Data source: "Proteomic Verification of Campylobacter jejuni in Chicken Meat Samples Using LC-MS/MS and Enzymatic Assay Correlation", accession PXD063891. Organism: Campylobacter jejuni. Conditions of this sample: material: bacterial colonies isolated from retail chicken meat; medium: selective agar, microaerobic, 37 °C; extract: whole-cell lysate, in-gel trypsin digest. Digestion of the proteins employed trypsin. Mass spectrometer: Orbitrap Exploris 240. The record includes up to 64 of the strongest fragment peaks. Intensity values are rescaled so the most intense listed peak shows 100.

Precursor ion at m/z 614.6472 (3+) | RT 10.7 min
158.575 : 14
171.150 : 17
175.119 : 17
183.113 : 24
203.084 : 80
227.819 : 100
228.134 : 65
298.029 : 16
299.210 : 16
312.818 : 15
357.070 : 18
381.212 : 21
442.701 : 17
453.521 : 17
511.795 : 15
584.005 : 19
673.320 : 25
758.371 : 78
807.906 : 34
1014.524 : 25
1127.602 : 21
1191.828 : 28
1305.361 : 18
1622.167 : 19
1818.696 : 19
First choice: AGVVSGDELNKVYEYAK (90%)
PTMs: none
Molecular formula: C82H128N20O28
Calculated mass: 1840.9207 Da
Precursor error: -0.5 ppm
Explained intensity: 37%
Bonds covered: 6 of 16
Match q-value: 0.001
Measured neutral mass: 1840.920 Da
What each peak is:
381.212	y3
673.320	y5
1014.524	y8
1127.602	y9
758.371	y13++
807.906	y14++
228.134	b3